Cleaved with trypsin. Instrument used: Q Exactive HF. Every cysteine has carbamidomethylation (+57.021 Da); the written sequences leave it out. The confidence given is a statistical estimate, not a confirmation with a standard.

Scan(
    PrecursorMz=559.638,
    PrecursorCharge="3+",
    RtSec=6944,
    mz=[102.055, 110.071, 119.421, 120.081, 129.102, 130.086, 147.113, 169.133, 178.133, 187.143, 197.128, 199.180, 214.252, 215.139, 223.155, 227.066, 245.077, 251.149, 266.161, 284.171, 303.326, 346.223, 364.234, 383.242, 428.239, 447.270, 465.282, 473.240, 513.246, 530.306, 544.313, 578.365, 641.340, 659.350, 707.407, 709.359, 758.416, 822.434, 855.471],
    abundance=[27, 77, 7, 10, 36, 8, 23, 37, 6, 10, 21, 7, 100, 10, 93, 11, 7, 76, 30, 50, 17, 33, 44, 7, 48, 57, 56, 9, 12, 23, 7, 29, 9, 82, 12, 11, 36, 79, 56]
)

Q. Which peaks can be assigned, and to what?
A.
147.113	y1 +K
284.171	y2 +H
383.242	y3 +V
530.306	y4 +F
659.350	y5 +E
758.416	y6 +V
855.471	y7 +P
428.239	y7 2+
251.149	b2 +HI
364.234	b3 +I
465.282	b4 +T
578.365	b5 +I
707.407	b6 +E
822.434	b7 +D
129.102	y1-H2O
130.086	y1-NH3
266.161	y2-H2O
641.340	y5-H2O
346.223	b3-H2O
447.270	b4-H2O
223.155	a2
169.133	internal PV-CO
187.143	internal IT-CO
197.128	internal PV
215.139	internal IT
227.066	internal ED-H2O
245.077	internal ED
473.240	internal PVEF
513.246	internal EFVH
102.055	imm E
110.071	imm H
120.081	imm F

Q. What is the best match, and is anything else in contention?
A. HIITIEDPVEFVHK
How sure: 99%

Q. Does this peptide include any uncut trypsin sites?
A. The peptide contains none.

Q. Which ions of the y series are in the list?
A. y1, y2, y3, y4, y5, y6 and y7.

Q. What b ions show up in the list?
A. b2, b3, b4, b5, b6 and b7.